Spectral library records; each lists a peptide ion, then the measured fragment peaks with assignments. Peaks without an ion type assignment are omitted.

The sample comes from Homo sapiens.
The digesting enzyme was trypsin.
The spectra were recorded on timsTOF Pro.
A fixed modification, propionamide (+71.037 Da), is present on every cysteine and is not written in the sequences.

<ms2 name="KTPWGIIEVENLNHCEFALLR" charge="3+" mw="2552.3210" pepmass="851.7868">
<moz>357.190 454.244 521.272 619.401 700.860 748.433 775.402 809.080 814.916 815.419 845.782 846.109 879.441 922.483 925.512 935.980 983.498 992.520 1021.025 1059.525 1114.061 1162.598 1173.590</moz>
<int>8 22 17 8 18 13 100 12 10 13 8 35 7 33 10 44 10 9 37 11 20 63 8</int>
<ion>"internal WGI" "internal PWGI" "y8-H2O++" "y5" "y11++" "y6" "y19+++" "y20+++" "y13++" "y13++ isotope" "precursor-H2O+++" "precursor-NH3+++" "y14++" "y7" "b8" "y15++" "y16-H2O++" "y16++" "y17++" "y8" "y18++" "y19++" "y9"</ion>
</ms2>
ID confidence: very strong

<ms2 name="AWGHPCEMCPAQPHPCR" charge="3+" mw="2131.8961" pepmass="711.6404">
<moz>396.186 424.207 446.217 452.207 488.746 570.212 579.220 583.281 663.264 680.332 727.291 841.356 844.344 879.419 976.479 983.378 1157.430</moz>
<int>6 20 45 28 9 6 8 16 10 100 12 17 9 11 15 7 31</int>
<ion>"y6-NH3++" "a4" "y3" "b4" "y8++" "b9-H2O++" "b9++" "y4" "b11++" "y5" "b12++" "y13++" "b14++" "y7" "y8" "b8" "b9"</ion>
</ms2>
ID confidence: very strong

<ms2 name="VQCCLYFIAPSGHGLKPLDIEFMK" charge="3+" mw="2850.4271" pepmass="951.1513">
<moz>349.100 402.184 462.187 576.227 625.245 667.350 689.313 834.940 852.373 870.458 870.963 875.442 875.773 918.124 927.005 930.476 945.468 992.514 999.440 1000.535 1082.069 1120.604 1138.607 1183.565 1225.633 1226.139 1262.591 1312.659</moz>
<int>21 66 10 12 14 21 62 40 31 36 54 19 45 18 19 11 19 13 15 59 100 10 56 10 51 84 10 86</int>
<ion>"internal CC" "b3" "internal CCL" "b4" "internal CCLY" "y5" "b5" "y15++" "b6" "y16++" "y16++ isotope" "y22+++" "y22+++ isotope" "y23+++" "y17++" "b16++" "precursor-NH3+++" "y8" "b7" "y18++" "y19++" "y9" "y20++" "b9" "y21++" "y21++ isotope" "b10-H2O" "y22++"</ion>
</ms2>
ID confidence: very strong

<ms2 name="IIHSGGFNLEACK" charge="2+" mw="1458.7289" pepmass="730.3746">
<moz>321.157 336.239 346.228 364.236 392.197 451.266 490.284 503.228 521.241 608.283 617.291 665.329 673.829 684.387 712.386 721.370 826.419 939.500 952.455 1009.479 1068.543 1078.502 1096.508 1139.578 1233.564</moz>
<int>9 3 2 26 8 11 5 2 5 23 100 6 12 2 5 14 7 4 7 16 6 4 44 2 12</int>
<ion>"y2" "a3" "b3-H2O" "b3" "y3" "b4" "b5-H2O" "y4-H2O" "y4" "y11-H2O++" "y11++" "y12-NH3++" "y12++" "a7" "b7" "precursor-H2O++" "b8" "b9" "y8" "y9" "b10" "y10-H2O" "y10" "b11" "y11"</ion>
</ms2>
ID confidence: very strong